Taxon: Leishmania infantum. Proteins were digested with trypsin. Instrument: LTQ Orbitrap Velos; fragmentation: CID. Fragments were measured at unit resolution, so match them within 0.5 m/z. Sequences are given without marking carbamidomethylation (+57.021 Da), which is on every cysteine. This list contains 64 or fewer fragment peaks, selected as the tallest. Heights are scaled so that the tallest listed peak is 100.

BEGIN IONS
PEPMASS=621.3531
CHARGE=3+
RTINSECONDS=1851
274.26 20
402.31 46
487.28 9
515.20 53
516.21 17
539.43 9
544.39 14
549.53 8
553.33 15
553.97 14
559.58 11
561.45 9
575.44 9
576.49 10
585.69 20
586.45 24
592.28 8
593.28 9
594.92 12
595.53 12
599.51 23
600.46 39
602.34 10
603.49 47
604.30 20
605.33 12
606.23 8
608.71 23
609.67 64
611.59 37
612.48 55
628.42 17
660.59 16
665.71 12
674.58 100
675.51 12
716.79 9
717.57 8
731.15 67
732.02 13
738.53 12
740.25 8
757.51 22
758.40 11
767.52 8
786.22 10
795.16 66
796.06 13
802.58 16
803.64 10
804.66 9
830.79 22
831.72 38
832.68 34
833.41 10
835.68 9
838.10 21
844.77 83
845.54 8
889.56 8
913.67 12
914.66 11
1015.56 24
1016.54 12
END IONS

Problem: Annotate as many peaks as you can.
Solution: y2+ 274.26; y3+ 402.31; y8++ 487.28; y4+ 515.20; y4+ M+1 516.21; b10++ 553.33; y5+ 628.42; b12++ 674.58; b13++ 731.15; y6+ 757.51; y6+ M+1 758.40; b14++ 795.16; b7+ 802.58; b7+ M+1 803.64; b15-H2O++ 835.68; b15++ 844.77; b8+ 889.56

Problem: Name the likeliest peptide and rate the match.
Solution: LVEHIPISSEELLQVR (very high)

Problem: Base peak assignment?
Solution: The ion at m/z 674.58 is b12++, corresponding to the first 12 residues (LVEHIPISSEEL), charge 2+.

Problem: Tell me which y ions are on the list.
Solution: y2, y3, y4, y5, y6 and y8.

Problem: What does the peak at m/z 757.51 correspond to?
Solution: The identity of the m/z 757.51 peak is y6+: the last 6 residues (ELLQVR), charge 1+.